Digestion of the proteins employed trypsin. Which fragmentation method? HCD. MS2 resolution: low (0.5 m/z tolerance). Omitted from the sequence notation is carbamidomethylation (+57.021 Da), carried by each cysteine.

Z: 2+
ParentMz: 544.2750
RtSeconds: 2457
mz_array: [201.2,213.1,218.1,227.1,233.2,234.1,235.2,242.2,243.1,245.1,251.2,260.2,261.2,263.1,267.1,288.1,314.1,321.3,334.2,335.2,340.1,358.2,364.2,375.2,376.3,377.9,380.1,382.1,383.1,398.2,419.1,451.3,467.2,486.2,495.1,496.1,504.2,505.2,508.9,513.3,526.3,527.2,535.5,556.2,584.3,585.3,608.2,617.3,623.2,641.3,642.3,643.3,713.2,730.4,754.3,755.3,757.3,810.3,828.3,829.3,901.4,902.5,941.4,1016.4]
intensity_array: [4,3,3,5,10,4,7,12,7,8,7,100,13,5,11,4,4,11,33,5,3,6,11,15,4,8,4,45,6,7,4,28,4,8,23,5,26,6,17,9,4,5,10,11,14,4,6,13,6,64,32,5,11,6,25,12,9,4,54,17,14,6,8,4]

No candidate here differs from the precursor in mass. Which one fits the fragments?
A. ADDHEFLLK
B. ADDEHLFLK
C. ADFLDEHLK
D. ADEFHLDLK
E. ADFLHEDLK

Option E.

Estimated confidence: 99%
Labelled peaks:
242.2 y2-H2O
260.2 y2
321.3 y5^2
334.2 b3
358.2 y3-NH3
375.2 y3
376.3 y3 isotope
377.9 y6^2
419.1 a4
451.3 y7^2
486.2 y4-H2O
504.2 y4
505.2 y4 isotope
508.9 y8^2
535.5 p-H2O^2
556.2 a5
584.3 b5
585.3 b5 isotope
623.2 y5-H2O
641.3 y5
642.3 y5 isotope
713.2 b6
754.3 y6
755.3 y6 isotope
810.3 b7-H2O
828.3 b7
829.3 b7 isotope
901.4 y7
902.5 y7 isotope
941.4 b8
1016.4 y8